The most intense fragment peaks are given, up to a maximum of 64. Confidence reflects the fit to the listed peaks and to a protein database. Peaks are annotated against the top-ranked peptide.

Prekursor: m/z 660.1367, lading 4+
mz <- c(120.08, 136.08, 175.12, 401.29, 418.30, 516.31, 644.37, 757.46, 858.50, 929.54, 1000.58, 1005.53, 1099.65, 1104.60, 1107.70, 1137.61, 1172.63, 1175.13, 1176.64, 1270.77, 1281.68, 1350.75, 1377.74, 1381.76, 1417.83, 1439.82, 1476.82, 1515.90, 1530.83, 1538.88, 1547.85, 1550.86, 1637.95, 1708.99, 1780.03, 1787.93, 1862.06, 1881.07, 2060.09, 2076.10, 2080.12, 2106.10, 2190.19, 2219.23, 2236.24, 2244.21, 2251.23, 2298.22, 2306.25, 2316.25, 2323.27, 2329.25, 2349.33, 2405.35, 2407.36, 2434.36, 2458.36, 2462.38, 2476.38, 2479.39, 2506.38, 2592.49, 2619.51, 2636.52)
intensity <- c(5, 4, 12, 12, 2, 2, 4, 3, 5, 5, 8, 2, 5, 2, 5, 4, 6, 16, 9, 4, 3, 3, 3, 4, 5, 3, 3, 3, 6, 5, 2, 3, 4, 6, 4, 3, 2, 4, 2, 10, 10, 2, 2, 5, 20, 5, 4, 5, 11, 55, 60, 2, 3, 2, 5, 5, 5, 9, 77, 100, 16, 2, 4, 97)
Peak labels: no ion series assigned
Candidates, best first: none found

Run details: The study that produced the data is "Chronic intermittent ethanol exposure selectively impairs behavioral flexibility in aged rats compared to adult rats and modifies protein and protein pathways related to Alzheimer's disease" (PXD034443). Origin (species): Rattus norvegicus. Experimental condition: material: hippocampus; time: aged (70 weeks old at start); tmt mix: ethanol gavage and water gavage rats; fraction: 20. Digestion of the proteins employed trypsin. Instrument used: Q Exactive HF.